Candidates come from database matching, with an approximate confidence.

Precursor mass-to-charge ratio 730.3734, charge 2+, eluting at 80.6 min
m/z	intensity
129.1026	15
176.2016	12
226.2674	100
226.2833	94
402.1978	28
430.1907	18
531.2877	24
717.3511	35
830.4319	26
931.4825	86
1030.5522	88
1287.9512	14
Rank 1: TGDGVVTLADLENR
Match probability: 90%
Calculated monoisotopic mass: 1458.7314 Da
Precursor error: +0.6 ppm
Cleavages seen: 5 of 13
Peak identities:
402.1978  a5+
430.1907  b5+
531.2877  y4+
717.3511  y6+
830.4319  y7+
931.4825  y8+
1030.5522  y9+

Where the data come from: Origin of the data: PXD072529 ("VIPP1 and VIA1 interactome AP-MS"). Organisms in this study: Synechocystis sp. PCC 6803 and Chlamydomonas reinhardtii. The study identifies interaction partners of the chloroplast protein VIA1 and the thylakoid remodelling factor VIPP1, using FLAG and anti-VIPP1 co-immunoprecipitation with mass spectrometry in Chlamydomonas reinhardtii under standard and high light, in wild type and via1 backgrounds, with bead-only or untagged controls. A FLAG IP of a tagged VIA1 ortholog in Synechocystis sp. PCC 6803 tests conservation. Proteolytic enzyme: trypsin. Fragmentation: HCD.